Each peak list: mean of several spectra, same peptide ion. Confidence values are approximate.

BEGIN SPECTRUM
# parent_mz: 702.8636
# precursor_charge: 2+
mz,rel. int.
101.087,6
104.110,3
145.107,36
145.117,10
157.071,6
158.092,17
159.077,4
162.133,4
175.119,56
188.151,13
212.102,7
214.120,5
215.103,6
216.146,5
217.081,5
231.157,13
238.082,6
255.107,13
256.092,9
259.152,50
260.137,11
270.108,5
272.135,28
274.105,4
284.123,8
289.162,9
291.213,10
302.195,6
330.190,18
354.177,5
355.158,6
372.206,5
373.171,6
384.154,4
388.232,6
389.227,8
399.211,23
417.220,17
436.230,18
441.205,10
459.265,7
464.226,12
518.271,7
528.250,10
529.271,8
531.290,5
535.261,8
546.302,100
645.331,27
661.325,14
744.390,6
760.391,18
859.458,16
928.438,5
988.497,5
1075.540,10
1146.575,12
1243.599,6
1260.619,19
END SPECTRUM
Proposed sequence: (itraq4)-NASEVVDSAVNR
Estimated probability: 0.99
Modifications: an iTRAQ 4-plex tag on the N-terminus
Intensity explained: 71%
Bond coverage: 10 of 11
Stretches of unproven order: E4-V5
Interpreted peaks:
mz,ion
175.12,y1+
289.16,y2+
388.23,y3+
459.27,y4+
546.30,y5+
661.33,y6+
760.39,y7+
988.50,y9+
1075.54,y10+
1146.58,y11+
259.15,b1+
330.19,b2+
417.22,b3+
645.33,b5+
744.39,b6+
158.09,y1-NH3+
272.14,y2-NH3+
529.27,y5-NH3+
399.21,b3-H2O+
528.25,b4-H2O+
928.44,b8-H2O+
231.16,a1+
302.20,a2+
389.23,a3+
159.08,AS internal
214.12,VN internal
215.10,VD internal
217.08,SE internal
256.09,DSA-H2O internal
274.11,DSA internal
373.17,VDSA internal
145.11,tag ion

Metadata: The biological source of the sample is Arabidopsis thaliana. Peptide fragmentation: HCD.